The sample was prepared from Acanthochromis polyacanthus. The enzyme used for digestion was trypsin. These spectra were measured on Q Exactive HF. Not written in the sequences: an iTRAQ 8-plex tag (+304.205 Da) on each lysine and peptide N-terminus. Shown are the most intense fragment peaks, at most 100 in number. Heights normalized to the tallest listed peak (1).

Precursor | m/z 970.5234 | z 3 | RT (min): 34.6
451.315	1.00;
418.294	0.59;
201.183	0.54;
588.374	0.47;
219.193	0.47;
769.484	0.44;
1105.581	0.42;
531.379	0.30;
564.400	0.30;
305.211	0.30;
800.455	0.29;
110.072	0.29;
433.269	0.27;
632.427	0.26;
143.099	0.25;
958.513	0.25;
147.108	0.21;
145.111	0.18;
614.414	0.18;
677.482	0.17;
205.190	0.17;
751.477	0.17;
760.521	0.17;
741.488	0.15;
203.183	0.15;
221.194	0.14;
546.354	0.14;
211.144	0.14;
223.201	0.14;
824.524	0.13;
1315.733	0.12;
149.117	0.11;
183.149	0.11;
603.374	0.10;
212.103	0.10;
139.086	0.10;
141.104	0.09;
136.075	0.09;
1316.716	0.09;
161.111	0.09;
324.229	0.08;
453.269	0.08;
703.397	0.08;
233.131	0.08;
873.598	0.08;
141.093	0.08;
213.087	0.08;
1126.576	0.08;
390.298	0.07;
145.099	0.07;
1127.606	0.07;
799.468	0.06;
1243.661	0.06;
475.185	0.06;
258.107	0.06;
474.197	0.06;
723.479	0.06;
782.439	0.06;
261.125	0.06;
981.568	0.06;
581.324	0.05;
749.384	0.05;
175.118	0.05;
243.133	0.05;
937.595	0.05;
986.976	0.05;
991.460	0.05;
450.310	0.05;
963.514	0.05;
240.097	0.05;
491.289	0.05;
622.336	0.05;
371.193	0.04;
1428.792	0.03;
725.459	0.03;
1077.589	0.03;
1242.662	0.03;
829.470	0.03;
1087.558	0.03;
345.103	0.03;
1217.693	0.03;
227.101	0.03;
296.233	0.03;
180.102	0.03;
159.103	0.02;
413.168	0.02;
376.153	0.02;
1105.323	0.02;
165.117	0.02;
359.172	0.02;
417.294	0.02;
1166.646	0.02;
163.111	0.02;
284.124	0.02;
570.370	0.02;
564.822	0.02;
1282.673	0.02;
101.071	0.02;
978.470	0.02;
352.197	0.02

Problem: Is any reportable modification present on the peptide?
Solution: Modifications to report: none.

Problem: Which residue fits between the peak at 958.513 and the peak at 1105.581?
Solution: The difference is 147.068, which corresponds to phenylalanine (F), residue mass 147.068.

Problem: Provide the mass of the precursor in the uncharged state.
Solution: 2908.548 Da, the result of (m/z minus 1.00728) times 3.

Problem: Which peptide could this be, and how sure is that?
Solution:
1) QLGPEEFPLIEQVYYPNHK (99%)

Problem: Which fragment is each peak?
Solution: 451.315: y(1); 588.374: y(2); 799.468: y(4); 433.269: b(1); 546.354: b(2); 603.374: b(3); 829.470: b(5); 958.513: b(6); 1105.581: b(7); 1428.792: b(10); 782.439: y(4)-NH3; 1087.558: b(7)-H2O; 1077.589: a(7); 284.124: int(GPE); 324.229: int(PLI); 371.193: int(IEQ); 413.168: int(GPEE); 453.269: int(PLIE); 581.324: int(PLIEQ); 101.071: imm. Q; 110.072: imm. H; 136.075: imm. Y; 305.211: tag ion

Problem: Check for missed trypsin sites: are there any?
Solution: There are none.

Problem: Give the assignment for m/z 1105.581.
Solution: The ion b(7) accounts for m/z 1105.581: the first 7 residues (QLGPEEF), charge 1+.

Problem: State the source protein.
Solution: Synapsin-1 (A0A3Q1FM25), residues 222 to 240.